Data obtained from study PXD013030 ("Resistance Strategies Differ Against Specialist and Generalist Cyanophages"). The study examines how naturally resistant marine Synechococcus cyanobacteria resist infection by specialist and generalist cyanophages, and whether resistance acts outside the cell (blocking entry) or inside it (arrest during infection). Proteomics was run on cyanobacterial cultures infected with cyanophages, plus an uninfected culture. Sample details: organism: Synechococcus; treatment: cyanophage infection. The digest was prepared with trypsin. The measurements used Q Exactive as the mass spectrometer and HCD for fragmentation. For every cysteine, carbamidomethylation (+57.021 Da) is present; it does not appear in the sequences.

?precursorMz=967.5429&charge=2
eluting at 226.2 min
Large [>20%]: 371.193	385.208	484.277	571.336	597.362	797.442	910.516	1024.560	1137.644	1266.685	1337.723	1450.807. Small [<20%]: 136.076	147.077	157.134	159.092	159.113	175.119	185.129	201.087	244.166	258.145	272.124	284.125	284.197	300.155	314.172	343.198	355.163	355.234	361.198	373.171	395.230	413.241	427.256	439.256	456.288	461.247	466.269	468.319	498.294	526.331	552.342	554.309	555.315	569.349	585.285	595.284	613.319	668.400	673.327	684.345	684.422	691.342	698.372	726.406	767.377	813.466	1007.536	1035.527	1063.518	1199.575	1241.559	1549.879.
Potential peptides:
* IAEAVLAELNPELPIWR (prob. 0.99)
Calculated monoisotopic mass: 1933.0673 Da; Explained intensity: 66%; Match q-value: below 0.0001; Order not shown by the fragments: I1-A2, L9-N10, P14-I15
Matched peaks: 175.119 = y1, 361.198 = y2, 571.336 = y4, 684.422 = y5, 813.466 = y6, 1137.644 = y9, 1266.685 = y10, 1337.723 = y11, 1450.807 = y12, 1549.879 = y13, 185.129 = b2, 314.172 = b3, 385.208 = b4, 484.277 = b5, 597.362 = b6, 668.400 = b7, 797.442 = b8, 1024.560 = b10, 554.309 = y4-NH3, 466.269 = b5-H2O, 1007.536 = b10-NH3, 157.134 = a2, 201.087 = AE internal, 272.124 = AEA internal, 284.197 = AVL internal, 300.155 = EAV internal, 355.234 = AVLA internal, 371.193 = AEAV internal, 413.241 = EAVL internal, 427.256 = LAEL internal, 159.092 = imm W